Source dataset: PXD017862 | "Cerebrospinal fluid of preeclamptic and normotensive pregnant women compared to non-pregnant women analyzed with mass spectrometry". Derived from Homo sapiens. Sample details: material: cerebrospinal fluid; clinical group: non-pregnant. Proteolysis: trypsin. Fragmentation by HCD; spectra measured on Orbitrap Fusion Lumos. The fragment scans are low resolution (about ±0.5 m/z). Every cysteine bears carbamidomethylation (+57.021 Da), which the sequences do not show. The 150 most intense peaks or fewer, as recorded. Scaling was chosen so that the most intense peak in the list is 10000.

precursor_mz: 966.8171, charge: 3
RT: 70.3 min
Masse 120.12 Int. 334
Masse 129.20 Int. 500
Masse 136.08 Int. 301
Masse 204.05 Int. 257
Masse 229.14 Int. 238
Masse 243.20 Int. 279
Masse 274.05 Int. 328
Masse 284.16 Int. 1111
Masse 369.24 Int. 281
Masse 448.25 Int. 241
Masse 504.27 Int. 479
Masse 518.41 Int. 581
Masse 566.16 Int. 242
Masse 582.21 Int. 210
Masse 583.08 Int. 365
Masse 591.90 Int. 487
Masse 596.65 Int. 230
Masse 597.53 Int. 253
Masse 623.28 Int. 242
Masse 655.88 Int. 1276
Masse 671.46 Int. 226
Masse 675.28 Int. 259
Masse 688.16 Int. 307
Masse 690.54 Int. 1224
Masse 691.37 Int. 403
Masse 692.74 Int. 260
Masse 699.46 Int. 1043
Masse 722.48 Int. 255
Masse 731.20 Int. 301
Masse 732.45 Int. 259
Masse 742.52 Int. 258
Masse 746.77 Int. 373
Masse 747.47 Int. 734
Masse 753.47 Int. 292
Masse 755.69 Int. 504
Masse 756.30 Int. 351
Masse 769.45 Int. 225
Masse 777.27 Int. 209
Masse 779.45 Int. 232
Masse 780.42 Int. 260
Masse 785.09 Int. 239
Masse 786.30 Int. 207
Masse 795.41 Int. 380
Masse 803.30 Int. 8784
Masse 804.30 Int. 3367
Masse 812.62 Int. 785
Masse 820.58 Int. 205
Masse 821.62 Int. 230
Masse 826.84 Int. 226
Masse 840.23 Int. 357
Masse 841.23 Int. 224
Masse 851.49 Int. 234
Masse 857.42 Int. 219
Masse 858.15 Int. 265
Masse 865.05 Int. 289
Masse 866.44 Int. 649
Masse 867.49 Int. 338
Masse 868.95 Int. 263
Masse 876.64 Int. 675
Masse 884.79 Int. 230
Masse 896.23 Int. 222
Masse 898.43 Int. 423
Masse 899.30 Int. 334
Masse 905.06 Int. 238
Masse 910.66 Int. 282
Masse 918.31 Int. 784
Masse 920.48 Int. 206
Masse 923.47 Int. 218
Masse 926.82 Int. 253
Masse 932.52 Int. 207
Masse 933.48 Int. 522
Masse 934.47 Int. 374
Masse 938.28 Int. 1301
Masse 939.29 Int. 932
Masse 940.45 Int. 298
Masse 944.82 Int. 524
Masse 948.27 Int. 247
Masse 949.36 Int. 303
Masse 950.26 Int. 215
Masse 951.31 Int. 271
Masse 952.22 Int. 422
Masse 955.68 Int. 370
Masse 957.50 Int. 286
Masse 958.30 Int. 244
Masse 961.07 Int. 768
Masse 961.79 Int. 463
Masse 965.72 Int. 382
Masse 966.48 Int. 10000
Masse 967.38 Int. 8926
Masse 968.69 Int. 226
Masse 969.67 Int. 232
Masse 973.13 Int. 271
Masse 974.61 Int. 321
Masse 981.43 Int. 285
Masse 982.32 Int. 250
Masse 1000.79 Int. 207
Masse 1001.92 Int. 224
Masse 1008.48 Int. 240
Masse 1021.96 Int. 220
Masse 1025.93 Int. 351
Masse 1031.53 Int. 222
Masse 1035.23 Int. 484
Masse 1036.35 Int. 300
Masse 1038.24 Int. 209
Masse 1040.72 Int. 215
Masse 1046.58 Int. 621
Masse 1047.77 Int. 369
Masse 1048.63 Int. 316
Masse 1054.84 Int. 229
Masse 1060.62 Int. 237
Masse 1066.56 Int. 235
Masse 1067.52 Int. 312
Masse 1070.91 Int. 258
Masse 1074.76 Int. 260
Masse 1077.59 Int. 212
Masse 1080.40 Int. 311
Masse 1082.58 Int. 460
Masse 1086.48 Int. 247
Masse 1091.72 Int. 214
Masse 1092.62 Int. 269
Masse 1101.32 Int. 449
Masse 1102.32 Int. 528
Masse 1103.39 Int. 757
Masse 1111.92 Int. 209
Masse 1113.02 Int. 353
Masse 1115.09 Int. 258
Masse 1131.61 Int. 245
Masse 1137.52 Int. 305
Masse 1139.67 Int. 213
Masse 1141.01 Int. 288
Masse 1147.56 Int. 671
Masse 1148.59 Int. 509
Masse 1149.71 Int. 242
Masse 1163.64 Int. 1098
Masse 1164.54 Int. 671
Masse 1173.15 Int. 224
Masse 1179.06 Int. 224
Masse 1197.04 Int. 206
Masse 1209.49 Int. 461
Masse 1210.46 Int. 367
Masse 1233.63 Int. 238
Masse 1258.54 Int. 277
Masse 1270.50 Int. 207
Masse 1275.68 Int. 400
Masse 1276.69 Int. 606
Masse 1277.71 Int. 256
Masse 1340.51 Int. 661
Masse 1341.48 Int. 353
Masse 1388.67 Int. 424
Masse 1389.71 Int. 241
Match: ADRQALNEHFQSILQTLEEQVSGER
Assignment confidence: 99%
Other possibilities: none
Calculated monoisotopic mass: 2897.4268 Da; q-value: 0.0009; Protein: Amyloid beta precursor like protein 1 (APLP1, P51693); Protein positions: 345-369; Precursor neutral mass: 2897.429 Da
Peak identities:
  803.30 b14-H2O²⁺
  655.88 b11²⁺
  690.54 b12-H2O²⁺
  699.46 b12²⁺
  812.62 b14²⁺
  961.07 precursor-H2O³⁺
  1103.39 b19-H2O²⁺
  1147.56 y10
  1046.58 y9
  933.48 y8
  1148.59 y10 iso1
  1388.67 y12
  898.43 b8
  1275.68 y11
  934.47 y8 iso1
  1047.77 y9 iso1
  120.12 Imm-F
  675.28 y6
  448.25 y4
  1389.71 y12 iso1
  769.45 b7